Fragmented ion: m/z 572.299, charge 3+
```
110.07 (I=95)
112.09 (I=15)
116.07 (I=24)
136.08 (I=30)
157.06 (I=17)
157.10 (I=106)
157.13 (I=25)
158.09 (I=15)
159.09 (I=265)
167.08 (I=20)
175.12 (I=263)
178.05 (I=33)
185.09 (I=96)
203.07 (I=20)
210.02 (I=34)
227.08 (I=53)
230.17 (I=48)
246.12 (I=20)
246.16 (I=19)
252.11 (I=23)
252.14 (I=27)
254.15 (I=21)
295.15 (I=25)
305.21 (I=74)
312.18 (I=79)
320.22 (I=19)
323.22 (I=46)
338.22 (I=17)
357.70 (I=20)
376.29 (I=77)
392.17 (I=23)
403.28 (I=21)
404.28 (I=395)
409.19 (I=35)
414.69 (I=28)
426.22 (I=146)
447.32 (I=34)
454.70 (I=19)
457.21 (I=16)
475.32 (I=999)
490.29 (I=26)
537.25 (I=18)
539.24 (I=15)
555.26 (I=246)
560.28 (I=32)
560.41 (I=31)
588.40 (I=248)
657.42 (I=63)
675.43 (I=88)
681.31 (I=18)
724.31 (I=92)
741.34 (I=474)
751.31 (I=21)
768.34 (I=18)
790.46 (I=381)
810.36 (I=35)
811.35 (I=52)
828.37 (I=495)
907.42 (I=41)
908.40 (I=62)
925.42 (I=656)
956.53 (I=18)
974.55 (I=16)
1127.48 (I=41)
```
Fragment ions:
175.12 → y1
312.18 → y2
426.22 → y3
555.26 → y4
741.34 → y5
828.37 → y6
414.69 → y6 2+
925.42 → y7
1127.48 → y9
404.28 → b1
475.32 → b2
588.40 → b3
675.43 → b4
790.46 → b5
974.55 → b7
158.09 → y1-NH3
295.15 → y2-NH3
409.19 → y3-NH3
537.25 → y4-H2O
724.31 → y5-NH3
810.36 → y6-H2O
811.35 → y6-NH3
907.42 → y7-H2O
908.40 → y7-NH3
454.70 → y7-NH3 2+
657.42 → b4-H2O
956.53 → b7-H2O
376.29 → a1
447.32 → a2
560.41 → a3
157.10 → internal PS-CO
167.08 → internal PS-H2O
185.09 → internal PS
203.07 → internal SD
252.11 → internal NH
751.31 → internal PSWENH
110.07 → imm. H
112.09 → imm. R-NH3
159.09 → imm. W
305.21 → intact tag
Call: [+304.2071]-VAISDPSWENHR [almost certain, 99%]
PTMs: a TMTpro tag on the N-terminus
Chemical formula: C69[13C]7H116N20[15N]2O23
Monoisotopic mass: 1713.8759 Da

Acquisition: enzyme=trypsin. MS instrument: Orbitrap Exploris 480. These are deconvoluted peaks, so an ion of higher charge, the precursor included, can appear at its 1+ m/z.